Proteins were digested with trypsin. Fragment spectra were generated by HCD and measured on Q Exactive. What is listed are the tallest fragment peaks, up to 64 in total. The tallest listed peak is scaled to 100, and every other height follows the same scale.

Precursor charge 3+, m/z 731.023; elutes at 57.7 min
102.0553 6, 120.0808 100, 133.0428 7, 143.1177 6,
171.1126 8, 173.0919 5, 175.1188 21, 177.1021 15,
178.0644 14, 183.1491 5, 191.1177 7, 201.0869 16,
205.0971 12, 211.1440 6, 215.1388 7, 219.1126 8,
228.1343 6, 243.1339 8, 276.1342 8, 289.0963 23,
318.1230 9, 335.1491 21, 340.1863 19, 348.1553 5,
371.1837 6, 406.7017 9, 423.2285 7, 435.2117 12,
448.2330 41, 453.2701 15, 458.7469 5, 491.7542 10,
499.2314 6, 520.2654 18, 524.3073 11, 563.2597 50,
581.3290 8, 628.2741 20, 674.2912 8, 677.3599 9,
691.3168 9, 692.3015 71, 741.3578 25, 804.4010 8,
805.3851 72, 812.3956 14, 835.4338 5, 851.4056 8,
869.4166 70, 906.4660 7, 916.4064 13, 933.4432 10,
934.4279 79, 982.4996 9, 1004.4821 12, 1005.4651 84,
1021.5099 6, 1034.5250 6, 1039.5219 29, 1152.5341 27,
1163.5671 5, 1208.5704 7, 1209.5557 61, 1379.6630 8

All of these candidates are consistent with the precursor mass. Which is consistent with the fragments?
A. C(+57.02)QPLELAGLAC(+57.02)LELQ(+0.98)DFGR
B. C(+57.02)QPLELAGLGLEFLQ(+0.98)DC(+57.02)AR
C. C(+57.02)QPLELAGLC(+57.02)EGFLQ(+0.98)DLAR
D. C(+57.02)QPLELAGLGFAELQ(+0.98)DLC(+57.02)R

C(+57.02)QPLELAGLGFAELQ(+0.98)DLC(+57.02)R, option D.

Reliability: 99%
Fragment ions: [(175.1188, "y1 +R"), (335.1491, "y2 +C(+57.02)"), (448.2330, "y3 +L"), (563.2597, "y4 +D"), (692.3015, "y5 +Q(+0.98)"), (805.3851, "y6 +L"), (934.4279, "y7 +E"), (1005.4651, "y8 +A"), (1152.5341, "y9 +F"), (1209.5557, "y10 +G"), (1379.6630, "y12 +GL"), (289.0963, "b2 +C(+57.02)Q"), (499.2314, "b4 +PL"), (628.2741, "b5 +E"), (741.3578, "b6 +L"), (812.3956, "b7 +A"), (869.4166, "b8 +G"), (982.4996, "b9 +L"), (1039.5219, "b10 +G"), (318.1230, "y2-NH3"), (674.2912, "y5-H2O"), (851.4056, "b8-H2O"), (1021.5099, "b10-H2O"), (133.0428, "a1"), (143.1177, "internal GL-CO"), (171.1126, "internal GL"), (173.0919, "internal AE-CO"), (177.1021, "internal GF-CO"), (183.1491, "internal PL-CO"), (191.1177, "internal FA-CO"), (201.0869, "internal AE"), (205.0971, "internal GF"), (211.1440, "internal PL"), (215.1388, "internal LE-CO"), (219.1126, "internal FA"), (228.1343, "internal GLG"), (243.1339, "internal LE"), (276.1342, "internal GFA"), (340.1863, "internal PLE"), (348.1553, "internal FAE"), (453.2701, "internal PLEL"), (524.3073, "internal PLELA"), (581.3290, "internal PLELAG"), (102.0553, "E immonium"), (120.0808, "F immonium")]